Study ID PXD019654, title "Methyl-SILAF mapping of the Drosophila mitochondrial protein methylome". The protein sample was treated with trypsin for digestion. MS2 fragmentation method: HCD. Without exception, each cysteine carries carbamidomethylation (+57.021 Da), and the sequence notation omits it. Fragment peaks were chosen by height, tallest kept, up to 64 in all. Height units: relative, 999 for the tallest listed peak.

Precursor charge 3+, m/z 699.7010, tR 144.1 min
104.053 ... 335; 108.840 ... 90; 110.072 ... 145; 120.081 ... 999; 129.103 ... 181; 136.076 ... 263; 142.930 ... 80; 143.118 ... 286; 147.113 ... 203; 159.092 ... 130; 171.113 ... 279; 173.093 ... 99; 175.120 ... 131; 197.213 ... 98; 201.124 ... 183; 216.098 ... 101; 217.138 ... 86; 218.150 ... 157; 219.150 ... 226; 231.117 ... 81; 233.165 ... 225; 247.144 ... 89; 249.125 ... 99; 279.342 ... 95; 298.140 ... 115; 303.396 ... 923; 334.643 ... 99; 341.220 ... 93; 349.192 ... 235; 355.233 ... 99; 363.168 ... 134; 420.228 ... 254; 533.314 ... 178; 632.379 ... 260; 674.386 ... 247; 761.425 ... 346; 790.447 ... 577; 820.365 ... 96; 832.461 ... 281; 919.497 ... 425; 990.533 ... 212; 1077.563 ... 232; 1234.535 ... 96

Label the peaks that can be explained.
Imm-M = 104.053; Imm-F = 120.081; y1-H2O = 129.103; a2 = 143.118; y1 = 147.113; b2 = 171.113; y2-NH3 = 201.124; int NT = 216.098; y2 = 218.150; int TF = 249.125; y3 = 349.192; int NTF = 363.168; y4 = 420.228; y5 = 533.314; y6 = 632.379; y7 = 761.425; y8 = 832.461; y9 = 919.497; y10 = 990.533; y11 = 1077.563

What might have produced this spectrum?
GLVNTFIGSMSASAEVLAMAK (firm, 99%)